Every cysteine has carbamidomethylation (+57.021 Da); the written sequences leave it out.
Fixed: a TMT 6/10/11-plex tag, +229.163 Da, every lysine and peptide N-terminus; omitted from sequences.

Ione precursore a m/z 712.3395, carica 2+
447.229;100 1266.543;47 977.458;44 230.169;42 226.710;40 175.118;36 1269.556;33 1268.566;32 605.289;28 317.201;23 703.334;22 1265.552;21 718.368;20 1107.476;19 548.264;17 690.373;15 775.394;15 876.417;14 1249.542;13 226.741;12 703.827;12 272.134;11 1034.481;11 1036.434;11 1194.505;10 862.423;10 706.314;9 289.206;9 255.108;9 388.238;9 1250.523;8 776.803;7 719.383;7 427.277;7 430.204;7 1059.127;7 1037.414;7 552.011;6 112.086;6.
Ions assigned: imm(R-NH3) (112.086) | y1 (175.118) | whole tag (230.169) | y2-NH3 (272.134) | a1 (289.206) | b1 (317.201) | b2 (388.238) | y4-NH3 (430.204) | y4 (447.229) | b3 (548.264) | b4 (605.289) | a5 (690.373) | p-H2O++ (703.334) | p-NH3++ (703.827) | y7 (706.314) | b5 (718.368) | b5 isotope (719.383) | b6 (775.394) | b7 (862.423) | y9 (876.417) | b8 (977.458) | b9 (1034.481) | y10 (1036.434) | y11 (1107.476) | b11 (1249.542)
Proposed sequence: SACGLGSDGTNR - 0.99
PTMs: only the fixed ones; Calculated monoisotopic mass: 1422.6724 Da; Precursor mass error: -5.6 ppm; Intensity explained: 67%; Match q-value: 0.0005; Neutral mass: 1422.664 Da; Cleavage: one end was not made by the enzyme; Order taken from the database: T10-N11

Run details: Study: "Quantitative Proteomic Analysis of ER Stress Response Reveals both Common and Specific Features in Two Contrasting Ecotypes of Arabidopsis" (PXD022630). Derived from Arabidopsis thaliana. Sample conditions: material: whole seedlings. Digested with trypsin. Instrument: Q Exactive; fragmentation: HCD.